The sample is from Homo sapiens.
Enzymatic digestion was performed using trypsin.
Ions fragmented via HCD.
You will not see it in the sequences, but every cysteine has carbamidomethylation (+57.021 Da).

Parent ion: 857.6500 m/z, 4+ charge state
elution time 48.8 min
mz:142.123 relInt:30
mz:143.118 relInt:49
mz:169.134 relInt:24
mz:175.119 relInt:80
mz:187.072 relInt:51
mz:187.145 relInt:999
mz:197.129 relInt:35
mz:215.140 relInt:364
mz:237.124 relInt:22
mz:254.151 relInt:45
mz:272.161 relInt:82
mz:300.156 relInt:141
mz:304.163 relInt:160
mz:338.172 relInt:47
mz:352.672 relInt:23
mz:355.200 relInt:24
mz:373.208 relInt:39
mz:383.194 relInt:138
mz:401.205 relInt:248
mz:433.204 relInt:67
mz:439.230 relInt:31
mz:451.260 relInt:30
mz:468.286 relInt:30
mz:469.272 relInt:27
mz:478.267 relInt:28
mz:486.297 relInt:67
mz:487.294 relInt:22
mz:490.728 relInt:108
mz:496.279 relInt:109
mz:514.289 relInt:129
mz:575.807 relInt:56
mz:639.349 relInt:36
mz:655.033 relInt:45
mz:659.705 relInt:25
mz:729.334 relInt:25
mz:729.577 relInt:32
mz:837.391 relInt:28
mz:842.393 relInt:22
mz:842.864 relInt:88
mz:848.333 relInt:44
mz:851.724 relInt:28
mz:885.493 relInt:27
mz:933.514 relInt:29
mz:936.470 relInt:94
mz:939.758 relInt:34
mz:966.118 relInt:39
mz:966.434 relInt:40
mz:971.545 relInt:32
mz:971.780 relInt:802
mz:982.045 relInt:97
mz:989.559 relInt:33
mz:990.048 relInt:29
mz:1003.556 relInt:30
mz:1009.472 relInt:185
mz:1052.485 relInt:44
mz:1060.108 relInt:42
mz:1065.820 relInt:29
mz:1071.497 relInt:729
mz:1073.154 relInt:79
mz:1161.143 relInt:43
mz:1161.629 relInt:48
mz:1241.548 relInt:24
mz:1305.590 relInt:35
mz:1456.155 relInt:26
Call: TLGEIPTYGLAGNREEQEELMDFERDEER selected as M+1
Estimated probability: 0.35
Other contenders: TLGEIPTYGLAGN[+0.9840]REEQEELMDFERDEER (0.35); TLGEIPTYGLAGNREEQ[+0.9840]EELMDFERDEER (0.20)
Precursor neutral mass: 3426.571 Da (M+1 peak)
Peak identities for the first candidate:
mz:142.123 relInt:30 ann:?
mz:143.118 relInt:49 ann:?
mz:169.134 relInt:24 ann:?
mz:175.119 relInt:80 ann:y1
mz:187.072 relInt:51 ann:internal GE
mz:187.145 relInt:999 ann:a2
mz:197.129 relInt:35 ann:b2-H2O
mz:215.140 relInt:364 ann:b2
mz:237.124 relInt:22 ann:?
mz:254.151 relInt:45 ann:b3-H2O
mz:272.161 relInt:82 ann:b3
mz:300.156 relInt:141 ann:internal LGE
mz:304.163 relInt:160 ann:y2
mz:338.172 relInt:47 ann:?
mz:352.672 relInt:23 ann:y5^2
mz:355.200 relInt:24 ann:?
mz:373.208 relInt:39 ann:a4
mz:383.194 relInt:138 ann:b4-H2O
mz:401.205 relInt:248 ann:b4
mz:433.204 relInt:67 ann:y3
mz:439.230 relInt:31 ann:?
mz:451.260 relInt:30 ann:?
mz:468.286 relInt:30 ann:?
mz:469.272 relInt:27 ann:?
mz:478.267 relInt:28 ann:?
mz:486.297 relInt:67 ann:a5
mz:487.294 relInt:22 ann:?
mz:490.728 relInt:108 ann:y7^2
mz:496.279 relInt:109 ann:b5-H2O
mz:514.289 relInt:129 ann:b5
mz:575.807 relInt:56 ann:?
mz:639.349 relInt:36 ann:?
mz:655.033 relInt:45 ann:?
mz:659.705 relInt:25 ann:?
mz:729.334 relInt:25 ann:?
mz:729.577 relInt:32 ann:?
mz:837.391 relInt:28 ann:?
mz:842.393 relInt:22 ann:?
mz:842.864 relInt:88 ann:?
mz:848.333 relInt:44 ann:?
mz:851.724 relInt:28 ann:?
mz:885.493 relInt:27 ann:?
mz:933.514 relInt:29 ann:?
mz:936.470 relInt:94 ann:?
mz:939.758 relInt:34 ann:?
mz:966.118 relInt:39 ann:?
mz:966.434 relInt:40 ann:?
mz:971.545 relInt:32 ann:?
mz:971.780 relInt:802 ann:y24^3
mz:982.045 relInt:97 ann:?
mz:989.559 relInt:33 ann:?
mz:990.048 relInt:29 ann:?
mz:1003.556 relInt:30 ann:?
mz:1009.472 relInt:185 ann:y25^3
mz:1052.485 relInt:44 ann:y26^3
mz:1060.108 relInt:42 ann:?
mz:1065.820 relInt:29 ann:?
mz:1071.497 relInt:729 ann:y27^3
mz:1073.154 relInt:79 ann:?
mz:1161.143 relInt:43 ann:?
mz:1161.629 relInt:48 ann:?
mz:1241.548 relInt:24 ann:?
mz:1305.590 relInt:35 ann:?
mz:1456.155 relInt:26 ann:?